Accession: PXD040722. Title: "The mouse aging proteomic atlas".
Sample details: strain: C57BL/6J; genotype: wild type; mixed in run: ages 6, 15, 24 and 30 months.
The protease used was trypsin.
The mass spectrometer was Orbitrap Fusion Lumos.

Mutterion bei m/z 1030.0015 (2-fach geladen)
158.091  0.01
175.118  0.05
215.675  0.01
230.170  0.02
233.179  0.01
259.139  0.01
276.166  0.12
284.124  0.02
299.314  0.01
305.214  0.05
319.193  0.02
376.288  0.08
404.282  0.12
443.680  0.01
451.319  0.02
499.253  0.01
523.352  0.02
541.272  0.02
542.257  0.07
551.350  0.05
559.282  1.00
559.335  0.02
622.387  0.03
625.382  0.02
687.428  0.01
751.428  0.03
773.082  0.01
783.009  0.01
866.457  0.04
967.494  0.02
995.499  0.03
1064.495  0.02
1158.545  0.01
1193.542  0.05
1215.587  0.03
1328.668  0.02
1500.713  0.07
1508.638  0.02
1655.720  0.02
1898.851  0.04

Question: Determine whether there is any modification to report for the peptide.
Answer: Yes. On the peptide: a TMTpro tag on the N-terminus and deamidation on N5.

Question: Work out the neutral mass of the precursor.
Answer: Computed: 2057.988 Da. Method: (m/z − 1.00728) × 2.

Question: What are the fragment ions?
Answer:
ion	m/z
y1+ +R	175.118
y2+ +T	276.166
y5+ +PGE	559.282
y10+	1064.495
y11+ +E	1193.542
y14+ +AEN[Deamidated]	1508.638
y15+ +F	1655.720
b1+ +[TMTpro]-V	404.282
b2+ +F	551.350
b3+ +A	622.387
b4+ +E	751.428
b5+ +N[Deamidated]	866.457
b6+ +E	995.499
b8+ +YG	1215.587
b9+ +I	1328.668
b11+ +GD	1500.713
y1-NH3+	158.091
y2-NH3+	259.139
y5-H2O+	541.272
y5-NH3+	542.257
a1+	376.288
a2+	523.352
int. PGE	284.124
whole tag	305.214

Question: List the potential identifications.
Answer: [TMTpro]-VFAEN[Deamidated]EYGIGDPGETR - confident

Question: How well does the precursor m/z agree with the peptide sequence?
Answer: The calculated value is m/z 1030.0006, and the resulting error is +0.9 ppm.